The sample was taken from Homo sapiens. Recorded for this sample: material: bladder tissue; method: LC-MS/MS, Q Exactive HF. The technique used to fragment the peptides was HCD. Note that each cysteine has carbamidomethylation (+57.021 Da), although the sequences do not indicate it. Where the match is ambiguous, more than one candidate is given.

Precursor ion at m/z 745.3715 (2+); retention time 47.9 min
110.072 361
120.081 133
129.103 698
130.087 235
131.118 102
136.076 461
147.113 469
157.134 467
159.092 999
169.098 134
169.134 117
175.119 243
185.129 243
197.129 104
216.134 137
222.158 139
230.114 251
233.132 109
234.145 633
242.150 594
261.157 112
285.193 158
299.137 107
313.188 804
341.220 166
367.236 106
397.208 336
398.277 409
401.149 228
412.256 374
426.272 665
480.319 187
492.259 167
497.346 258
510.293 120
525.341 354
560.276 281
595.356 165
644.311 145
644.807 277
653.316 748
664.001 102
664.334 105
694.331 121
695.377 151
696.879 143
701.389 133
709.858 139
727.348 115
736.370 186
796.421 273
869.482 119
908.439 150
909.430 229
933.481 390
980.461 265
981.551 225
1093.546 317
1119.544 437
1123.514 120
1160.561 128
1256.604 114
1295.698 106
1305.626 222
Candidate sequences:
- ALWGEHTGQLYSK (good)
Modified residues: none; Formula: C68H100N18O20; Theoretical neutral mass: 1488.7361 Da; Explained intensity: 57%; Precursor neutral mass: 1488.728 Da
Peak annotations: 110.072 = imm(H); 129.103 = y1-H2O; 130.087 = y1-NH3; 136.076 = imm(Y); 147.113 = y1; 157.134 = a2; 159.092 = imm(W); 185.129 = b2; 216.134 = y2-H2O; 234.145 = y2; 242.150 = internal-QL; 397.208 = y3; 510.293 = y4; 560.276 = y10²⁺; 644.311 = y11-H2O²⁺; 644.807 = y11-NH3²⁺; 653.316 = y11²⁺; 694.331 = b6; 695.377 = y6; 709.858 = y12²⁺; 736.370 = p-H2O²⁺; 796.421 = y7; 933.481 = y8; 980.461 = b9; 1093.546 = b10; 1119.544 = y10; 1256.604 = b11; 1305.626 = y11